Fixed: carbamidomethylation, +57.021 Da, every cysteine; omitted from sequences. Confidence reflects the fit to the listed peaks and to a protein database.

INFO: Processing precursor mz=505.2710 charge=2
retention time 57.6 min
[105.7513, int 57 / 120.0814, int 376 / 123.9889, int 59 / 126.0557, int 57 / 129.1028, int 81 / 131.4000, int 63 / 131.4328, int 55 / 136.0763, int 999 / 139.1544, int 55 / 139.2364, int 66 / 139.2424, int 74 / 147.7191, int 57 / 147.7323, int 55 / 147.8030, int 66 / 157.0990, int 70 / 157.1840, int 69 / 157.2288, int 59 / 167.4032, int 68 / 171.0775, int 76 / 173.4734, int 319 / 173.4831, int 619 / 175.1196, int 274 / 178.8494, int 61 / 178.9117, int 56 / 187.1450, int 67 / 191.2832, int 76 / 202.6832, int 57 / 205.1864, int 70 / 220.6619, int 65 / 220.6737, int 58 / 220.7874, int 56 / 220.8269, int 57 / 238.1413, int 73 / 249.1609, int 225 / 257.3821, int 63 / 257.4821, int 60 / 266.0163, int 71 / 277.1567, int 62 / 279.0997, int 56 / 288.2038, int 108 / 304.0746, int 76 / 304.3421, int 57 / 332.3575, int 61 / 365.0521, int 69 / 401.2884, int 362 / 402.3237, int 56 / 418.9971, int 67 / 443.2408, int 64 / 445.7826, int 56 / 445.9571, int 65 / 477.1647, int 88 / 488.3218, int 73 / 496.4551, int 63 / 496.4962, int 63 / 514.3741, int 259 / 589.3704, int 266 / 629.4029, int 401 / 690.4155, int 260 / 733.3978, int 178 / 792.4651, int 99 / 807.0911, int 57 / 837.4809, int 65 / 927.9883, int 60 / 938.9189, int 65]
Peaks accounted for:
175.1196	y_1
288.2038	y_2
401.2884	y_3
488.3218	y_4
589.3704	y_5
690.4155	y_6
837.4809	y_7
120.0814	F immonium
Top hit: GDFTTSLLR
Confidence: 0.99
Elemental formula: C44H72N12O15
Calculated mass: 1008.5240 Da
Mass error: +3.4 ppm
Explained intensity: 22%
Cleavages seen: 7 of 8
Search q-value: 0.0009
Protein: Release factor glutamine methyltransferase (prmC, Q727D9)
Residues: 177-185
Organism: Nitratidesulfovibrio vulgaris
Measured neutral mass: 1008.527 Da

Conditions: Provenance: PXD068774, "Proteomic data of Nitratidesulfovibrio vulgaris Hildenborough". Biological source: Nitratidesulfovibrio vulgaris str. Hildenborough. Sample conditions: strain: Hildenborough DSM 644; material: whole cell pellet; treatment: no sulfamethoxazole; dose: 0 µM; medium: hydrogen, acetate, sulfate; time: day 31, late stationary phase; extract: tryptic digest of crude extract. Proteolytic enzyme: trypsin. Instrument: Orbitrap Fusion (fragmentation by HCD).